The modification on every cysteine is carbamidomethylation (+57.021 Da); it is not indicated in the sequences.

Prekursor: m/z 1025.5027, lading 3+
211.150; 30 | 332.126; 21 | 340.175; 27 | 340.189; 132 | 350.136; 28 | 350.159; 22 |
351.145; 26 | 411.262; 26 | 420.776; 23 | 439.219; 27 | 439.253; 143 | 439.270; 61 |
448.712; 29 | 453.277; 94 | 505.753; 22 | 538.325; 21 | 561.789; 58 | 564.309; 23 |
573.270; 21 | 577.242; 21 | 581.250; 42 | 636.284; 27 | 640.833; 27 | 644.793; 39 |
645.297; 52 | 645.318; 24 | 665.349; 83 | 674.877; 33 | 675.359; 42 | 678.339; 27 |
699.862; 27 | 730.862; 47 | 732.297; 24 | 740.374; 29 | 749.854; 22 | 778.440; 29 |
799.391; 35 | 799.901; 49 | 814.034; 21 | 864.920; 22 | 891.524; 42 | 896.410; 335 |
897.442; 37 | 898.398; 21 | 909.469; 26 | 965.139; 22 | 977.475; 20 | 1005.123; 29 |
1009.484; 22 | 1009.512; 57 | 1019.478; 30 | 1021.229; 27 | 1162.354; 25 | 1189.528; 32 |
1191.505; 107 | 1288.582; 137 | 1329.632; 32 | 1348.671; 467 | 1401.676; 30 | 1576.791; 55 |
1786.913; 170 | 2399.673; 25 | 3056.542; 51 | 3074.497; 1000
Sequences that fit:
* [Formyl]-YASICQMHGIVPIVEPEILPDGDHDLK, 0.25
* YAS[Formyl]ICQMHGIVPIVEPEILPDGDHDLK, 0.10
* none of these, 0.65
Precursor neutral mass: 3073.486 Da
Matched peaks (first sequence): 332.126 (b3-H2O); 340.189 (internal PEI); 350.136 (b3); 439.253 (internal PIVE); 448.712 (y8++); 561.789 (y10++); 636.284 (b11-NH3++); 644.793 (b11++); 645.297 (b11++ iso1); 665.349 (internal PIVEPE); 730.862 (y13-NH3++); 749.854 (b13++); 799.391 (b14++); 896.410 (y8); 1009.484 (y9); 1189.528 (b10); 1288.582 (b11); 1348.671 (y12); 1576.791 (y14); 1786.913 (y16); 3074.497 (prec)

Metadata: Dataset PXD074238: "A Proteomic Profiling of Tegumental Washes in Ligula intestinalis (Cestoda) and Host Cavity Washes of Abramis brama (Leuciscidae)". Conditions of this sample: extract: PBS wash with protease inhibitors. Peptides were generated by digestion with trypsin. Spectra from timsTOF Pro.